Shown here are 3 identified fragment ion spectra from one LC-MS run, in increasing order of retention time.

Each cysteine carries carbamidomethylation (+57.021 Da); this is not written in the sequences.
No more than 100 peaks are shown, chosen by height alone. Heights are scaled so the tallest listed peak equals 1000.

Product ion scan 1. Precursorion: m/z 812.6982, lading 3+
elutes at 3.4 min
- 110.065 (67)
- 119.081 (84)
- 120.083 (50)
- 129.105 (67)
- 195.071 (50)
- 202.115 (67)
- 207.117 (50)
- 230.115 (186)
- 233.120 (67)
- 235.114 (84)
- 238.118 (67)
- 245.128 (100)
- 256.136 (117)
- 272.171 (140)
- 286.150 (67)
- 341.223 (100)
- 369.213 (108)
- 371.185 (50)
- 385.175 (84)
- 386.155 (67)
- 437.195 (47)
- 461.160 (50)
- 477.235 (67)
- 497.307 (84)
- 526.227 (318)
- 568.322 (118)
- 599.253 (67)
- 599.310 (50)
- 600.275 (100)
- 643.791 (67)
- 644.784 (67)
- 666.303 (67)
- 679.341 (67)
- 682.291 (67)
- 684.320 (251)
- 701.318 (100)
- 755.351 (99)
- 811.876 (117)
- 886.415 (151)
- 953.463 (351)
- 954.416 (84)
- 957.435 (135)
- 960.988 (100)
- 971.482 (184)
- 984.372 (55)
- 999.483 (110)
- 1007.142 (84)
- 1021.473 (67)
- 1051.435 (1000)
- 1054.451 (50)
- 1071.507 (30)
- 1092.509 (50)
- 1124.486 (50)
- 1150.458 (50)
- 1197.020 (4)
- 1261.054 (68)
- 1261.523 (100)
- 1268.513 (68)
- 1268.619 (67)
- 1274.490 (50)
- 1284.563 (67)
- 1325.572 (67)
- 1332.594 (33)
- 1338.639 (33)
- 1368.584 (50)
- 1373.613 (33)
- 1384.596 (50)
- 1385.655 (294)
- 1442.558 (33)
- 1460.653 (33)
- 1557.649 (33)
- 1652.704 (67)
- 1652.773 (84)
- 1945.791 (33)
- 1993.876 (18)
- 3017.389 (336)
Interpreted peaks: {"272.171": "y2+ +PR", "666.303": "y6+", "1051.435": "y9+ +PCQ", "526.227": "y9++", "701.318": "b6+", "886.415": "b8+ +GQ", "957.435": "b9+ +A", "1071.507": "b10+ +N", "1385.655": "b13+ +QSV", "568.322": "y6-H3PO4+", "953.463": "y9-H3PO4+", "477.235": "y9-H3PO4++", "1054.451": "b10-NH3+", "120.083": "imm(F)"}
Assignment: EAPFQQGQANQSVPCQAAAT[Phospho]PR, 0.90
Molecular formula: C98H155N32O37PS; Precursor error: +1.6 ppm; Bonds covered: 7 of 21

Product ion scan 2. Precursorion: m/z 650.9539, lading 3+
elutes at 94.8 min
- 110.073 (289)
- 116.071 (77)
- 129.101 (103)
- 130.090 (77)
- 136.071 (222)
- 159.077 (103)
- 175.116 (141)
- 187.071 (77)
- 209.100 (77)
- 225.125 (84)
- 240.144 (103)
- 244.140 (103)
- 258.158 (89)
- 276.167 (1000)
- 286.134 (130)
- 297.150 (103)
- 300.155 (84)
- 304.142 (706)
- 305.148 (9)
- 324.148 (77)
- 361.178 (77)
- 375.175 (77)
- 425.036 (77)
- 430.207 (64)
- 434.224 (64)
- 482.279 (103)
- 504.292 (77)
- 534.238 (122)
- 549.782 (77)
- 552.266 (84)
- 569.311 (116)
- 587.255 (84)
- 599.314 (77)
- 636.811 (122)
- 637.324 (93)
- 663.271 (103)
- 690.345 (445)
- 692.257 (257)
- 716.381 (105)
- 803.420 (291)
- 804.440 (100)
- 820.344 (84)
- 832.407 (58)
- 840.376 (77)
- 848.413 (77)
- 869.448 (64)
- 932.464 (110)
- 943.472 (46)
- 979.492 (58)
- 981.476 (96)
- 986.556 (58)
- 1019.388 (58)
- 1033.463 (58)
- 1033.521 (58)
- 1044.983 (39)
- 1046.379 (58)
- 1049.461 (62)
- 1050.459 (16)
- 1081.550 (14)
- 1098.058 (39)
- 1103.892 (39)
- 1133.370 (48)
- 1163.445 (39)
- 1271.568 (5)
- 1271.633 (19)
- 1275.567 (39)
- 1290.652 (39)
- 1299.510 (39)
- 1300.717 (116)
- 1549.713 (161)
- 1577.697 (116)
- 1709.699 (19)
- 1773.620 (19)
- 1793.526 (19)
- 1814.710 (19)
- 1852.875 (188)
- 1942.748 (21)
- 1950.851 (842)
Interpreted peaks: {"175.116": "y1+ +R", "276.167": "y2+ +T", "690.345": "y6+", "803.420": "y7+ +I", "932.464": "y8+ +E", "1033.521": "y9+ +T", "1549.713": "y14+", "1019.388": "b9+", "258.158": "y2-H2O+", "304.142": "b3-H3PO4+", "375.175": "b4-H3PO4+", "692.257": "b7-H3PO4+", "820.344": "b8-H3PO4+", "1577.697": "b15-H3PO4+", "1950.851": "p+", "159.077": "int(AD-CO)", "187.071": "int(AD)", "300.155": "int(EIG)", "110.073": "imm(H)", "305.148": "b3-H3PO4+ iso1"}
Assignment: S[Phospho]PHADSDKTEIGEIDTR, 0.98
Molecular formula: C76H124N23O35P; Precursor error: +1.6 ppm; Bonds covered: 7 of 16

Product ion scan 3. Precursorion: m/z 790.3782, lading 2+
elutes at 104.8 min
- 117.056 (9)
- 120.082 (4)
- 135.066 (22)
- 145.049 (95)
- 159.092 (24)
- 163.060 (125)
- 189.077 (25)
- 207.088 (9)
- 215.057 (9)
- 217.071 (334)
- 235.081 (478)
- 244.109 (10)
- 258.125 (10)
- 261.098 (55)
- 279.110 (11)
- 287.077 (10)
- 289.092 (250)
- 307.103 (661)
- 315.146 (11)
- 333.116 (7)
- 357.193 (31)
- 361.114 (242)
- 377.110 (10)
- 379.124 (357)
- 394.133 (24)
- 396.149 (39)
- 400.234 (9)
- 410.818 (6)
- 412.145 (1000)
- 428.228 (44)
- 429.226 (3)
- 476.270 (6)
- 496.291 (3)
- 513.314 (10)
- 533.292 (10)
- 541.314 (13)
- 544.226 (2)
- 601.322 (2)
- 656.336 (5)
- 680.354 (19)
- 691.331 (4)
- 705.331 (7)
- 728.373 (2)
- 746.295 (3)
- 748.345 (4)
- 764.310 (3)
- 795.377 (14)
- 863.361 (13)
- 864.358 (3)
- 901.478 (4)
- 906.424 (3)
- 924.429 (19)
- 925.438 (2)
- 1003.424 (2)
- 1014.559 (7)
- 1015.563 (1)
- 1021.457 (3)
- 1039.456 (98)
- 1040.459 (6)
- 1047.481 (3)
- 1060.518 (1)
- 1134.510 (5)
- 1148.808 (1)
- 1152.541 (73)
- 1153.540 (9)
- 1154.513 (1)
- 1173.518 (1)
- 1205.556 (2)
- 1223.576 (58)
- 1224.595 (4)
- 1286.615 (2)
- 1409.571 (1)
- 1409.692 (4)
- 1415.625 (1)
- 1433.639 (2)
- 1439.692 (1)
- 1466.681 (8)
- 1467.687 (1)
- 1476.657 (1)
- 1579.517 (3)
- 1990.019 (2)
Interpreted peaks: {"476.270": "y4+", "533.292": "y5+ +G", "680.354": "y6+ +F", "924.429": "y8+ +ED", "1039.456": "y9+ +D", "1152.541": "y10+ +I", "1223.576": "y11+ +A", "705.331": "y12++ +W", "1466.681": "y13+ +G", "357.193": "b3+ +LGW", "428.228": "b4+ +A", "541.314": "b5+ +I", "656.336": "b6+ +D", "1047.481": "b9+ +EDF", "906.424": "y8-H2O+", "1205.556": "y11-H2O+", "1173.518": "b11-H2O+", "400.234": "a4+", "513.314": "a5+", "120.082": "imm(F)", "159.092": "imm(W)", "925.438": "y8+ iso1", "1040.459": "y9+ iso1", "1153.540": "y10+ iso1", "1467.687": "y13+ iso1"}
Assignment: LGWAIDEDFGSIEK, 0.90
Molecular formula: C72H106N16O24; Precursor error: -9.3 ppm; Bonds covered: 9 of 13

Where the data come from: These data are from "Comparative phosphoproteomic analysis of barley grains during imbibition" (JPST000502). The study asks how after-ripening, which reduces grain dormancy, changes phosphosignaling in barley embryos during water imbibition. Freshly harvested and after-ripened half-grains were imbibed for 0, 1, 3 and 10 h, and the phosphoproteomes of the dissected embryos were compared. Recorded for this sample: organism: Hordeum vulgare; strain: Golden Promise; material: embryo; extract: phosphopeptide enrichment (HAMMOC, titania). Digestion enzyme: trypsin. The instrument was TripleTOF 5600.